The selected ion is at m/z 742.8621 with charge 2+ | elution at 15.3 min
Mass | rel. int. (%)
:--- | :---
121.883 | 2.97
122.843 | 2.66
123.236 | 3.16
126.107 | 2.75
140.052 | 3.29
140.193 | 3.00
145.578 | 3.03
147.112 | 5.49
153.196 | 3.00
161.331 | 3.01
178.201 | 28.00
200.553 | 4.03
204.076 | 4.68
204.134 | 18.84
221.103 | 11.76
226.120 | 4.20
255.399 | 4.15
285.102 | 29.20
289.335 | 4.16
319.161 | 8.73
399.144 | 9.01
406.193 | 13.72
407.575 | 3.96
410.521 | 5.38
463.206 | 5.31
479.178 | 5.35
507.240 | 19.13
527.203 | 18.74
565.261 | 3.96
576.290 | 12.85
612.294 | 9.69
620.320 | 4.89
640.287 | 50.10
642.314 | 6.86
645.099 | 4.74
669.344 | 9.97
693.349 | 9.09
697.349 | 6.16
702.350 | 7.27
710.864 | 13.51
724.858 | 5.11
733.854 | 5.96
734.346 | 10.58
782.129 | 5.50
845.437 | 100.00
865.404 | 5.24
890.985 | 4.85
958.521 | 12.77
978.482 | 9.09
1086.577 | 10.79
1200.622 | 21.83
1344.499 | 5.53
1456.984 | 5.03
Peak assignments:
y8+	845.437
b5+	640.287
b2+	285.102
y11+	1200.622
y5+	507.240
y2+	204.134
b4+	527.203
y4+	406.193
p-CH4SO++	710.864
b5-CH4SO+	576.290
y9+	958.521
b2-CH4SO+	221.103
y10+	1086.577
p-NH3++	734.346
y12++	669.344
a5+	612.294
b8+	978.482
b3+	399.144
y3+	319.161
PQITSD internal	642.314
p-H2O++	733.854
y1+	147.112
b4-CH4SO+	463.206
b7+	865.404
y6+	620.320
PQ internal	226.120
Leading candidate: M[Oxidation]HNQIPQITSDGK
Chance of being right: 0.99
PTMs: oxidation on M1
Monoisotopic mass: 1483.7089 Da
Cleavages seen: 11 of 12
Organism: Rattus norvegicus

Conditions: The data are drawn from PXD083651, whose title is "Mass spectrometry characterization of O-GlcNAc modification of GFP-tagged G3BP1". The study covers Homo sapiens and Rattus norvegicus. The peptides result from digestion with trypsin. MS instrument: Orbitrap Fusion Lumos | fragmentation: HCD.